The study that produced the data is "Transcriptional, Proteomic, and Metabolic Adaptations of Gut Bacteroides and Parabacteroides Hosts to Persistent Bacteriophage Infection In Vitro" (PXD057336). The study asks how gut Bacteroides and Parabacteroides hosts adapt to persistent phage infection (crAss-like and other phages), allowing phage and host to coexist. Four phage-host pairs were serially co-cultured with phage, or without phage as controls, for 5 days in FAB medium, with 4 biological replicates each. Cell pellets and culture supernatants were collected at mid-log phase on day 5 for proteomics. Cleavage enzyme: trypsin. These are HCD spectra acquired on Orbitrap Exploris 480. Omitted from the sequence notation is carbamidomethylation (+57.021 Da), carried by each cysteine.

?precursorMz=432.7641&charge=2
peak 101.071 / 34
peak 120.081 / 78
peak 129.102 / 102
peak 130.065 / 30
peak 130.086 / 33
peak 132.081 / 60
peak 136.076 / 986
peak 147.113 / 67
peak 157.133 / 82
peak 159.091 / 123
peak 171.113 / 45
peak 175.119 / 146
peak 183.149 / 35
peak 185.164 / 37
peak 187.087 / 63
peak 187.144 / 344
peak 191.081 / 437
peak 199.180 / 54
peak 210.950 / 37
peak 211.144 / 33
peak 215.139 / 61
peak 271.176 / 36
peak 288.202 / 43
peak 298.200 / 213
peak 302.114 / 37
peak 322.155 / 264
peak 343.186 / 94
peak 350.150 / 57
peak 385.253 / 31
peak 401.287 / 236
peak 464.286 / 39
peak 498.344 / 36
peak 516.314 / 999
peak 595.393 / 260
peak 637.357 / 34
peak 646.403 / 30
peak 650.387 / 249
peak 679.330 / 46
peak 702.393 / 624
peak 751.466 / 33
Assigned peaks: 147.113 y1+ +K; 464.286 y4+ +FGL; 650.387 y6+ +SV; 215.139 b2+ +TL; 129.102 y1-H2O+; 130.086 y1-NH3+; 187.144 a2+; 120.081 immonium F
Sequences that fit: {"TLSVFGLK": 0.90}
Molecular formula: C41H69N9O11 | Precursor mass error: +2.3 ppm | Explained intensity: 16% | Backbone bonds with an ion: 3 of 7 | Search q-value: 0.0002 | Protein: Histidine--tRNA ligase (hisS, A0A6N2VE59) | Residues: 276-283 | Species: Bacteroides intestinalis | Residues the ladder does not order: T1-L2, S3-V4, F5-L7